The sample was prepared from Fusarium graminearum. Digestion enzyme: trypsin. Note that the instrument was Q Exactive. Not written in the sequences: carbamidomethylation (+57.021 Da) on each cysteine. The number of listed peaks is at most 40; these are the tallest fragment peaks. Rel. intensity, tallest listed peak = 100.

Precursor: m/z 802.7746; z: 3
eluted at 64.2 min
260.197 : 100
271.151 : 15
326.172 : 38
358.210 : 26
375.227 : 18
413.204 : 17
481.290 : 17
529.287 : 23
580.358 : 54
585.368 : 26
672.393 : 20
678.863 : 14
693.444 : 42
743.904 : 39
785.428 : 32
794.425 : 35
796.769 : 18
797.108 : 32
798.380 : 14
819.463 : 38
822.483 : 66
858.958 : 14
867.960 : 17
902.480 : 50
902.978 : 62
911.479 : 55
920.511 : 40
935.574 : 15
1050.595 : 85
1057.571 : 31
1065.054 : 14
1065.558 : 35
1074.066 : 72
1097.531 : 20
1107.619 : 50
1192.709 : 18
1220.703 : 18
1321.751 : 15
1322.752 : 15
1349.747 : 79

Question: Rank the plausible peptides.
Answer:
#1 RNPIVIELDGLEHTFSPIDIK - 0.99

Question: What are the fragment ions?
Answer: y2 260.197, y3 375.227, y5 585.368, y6 672.393, y7 819.463, y8 920.511, y9 1057.571, y9++ 529.287, y12++ 678.863, b2 271.151, b4 481.290, b5 580.358, b6 693.444, b7 822.483, b8 935.574, b9 1050.595, b10 1107.619, b11 1220.703, b12 1349.747, b13++ 743.904, b14++ 794.425, b15++ 867.960, b16++ 911.479, b19++ 1074.066, b14-H2O++ 785.428, b15-H2O++ 858.958, b16-H2O++ 902.480, b16-NH3++ 902.978, b19-H2O++ 1065.054, b19-NH3++ 1065.558, a11 1192.709, a12 1321.751, p-H2O+++ 796.769, p-NH3+++ 797.108, int PID 326.172, int SPID 413.204, a12 isotope 1322.752

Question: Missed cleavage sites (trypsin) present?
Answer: The peptide has 1, after R1.

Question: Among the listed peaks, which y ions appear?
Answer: y2, y3, y5, y6, y7, y8, y9 and y12.

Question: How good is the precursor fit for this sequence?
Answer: Since the calculated m/z is 802.7724, the error works out to +2.7 ppm.

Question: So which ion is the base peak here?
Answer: Assignment for m/z 260.197: y2, i.e. the last 2 residues (IK), charge 1+.